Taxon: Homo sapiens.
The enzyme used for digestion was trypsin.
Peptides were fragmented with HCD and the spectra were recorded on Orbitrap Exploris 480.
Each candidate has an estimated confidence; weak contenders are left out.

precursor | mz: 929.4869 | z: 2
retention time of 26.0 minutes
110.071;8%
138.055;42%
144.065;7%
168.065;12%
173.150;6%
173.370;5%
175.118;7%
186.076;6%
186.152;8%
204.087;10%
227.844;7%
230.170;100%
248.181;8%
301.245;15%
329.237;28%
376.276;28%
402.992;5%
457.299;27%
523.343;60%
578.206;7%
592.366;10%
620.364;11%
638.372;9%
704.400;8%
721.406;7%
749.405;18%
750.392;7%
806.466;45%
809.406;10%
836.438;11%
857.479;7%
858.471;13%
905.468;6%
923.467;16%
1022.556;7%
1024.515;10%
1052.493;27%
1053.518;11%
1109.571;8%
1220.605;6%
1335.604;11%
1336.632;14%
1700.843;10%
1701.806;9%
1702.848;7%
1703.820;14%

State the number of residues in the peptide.
12 amino acid residues.

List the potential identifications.
[TMT6plex]-VQYESSEPADFK[TMT6plex] (confidence 99%)

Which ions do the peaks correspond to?
- 230.17: tag ion
- 523.34: y2+
- 806.47: y5+
- 376.28: y1+
- 329.24: b1+
- 457.30: b2+
- 749.41: b4+
- 923.47: b6+
- 301.25: a1+
- 620.36: b3+
- 836.44: b5+
- 592.37: a3+
- 638.37: y3+
- 1109.57: y8+
- 721.41: a4+
- 905.47: b6-H2O+
- 1220.61: b9+

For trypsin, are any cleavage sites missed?
None were missed.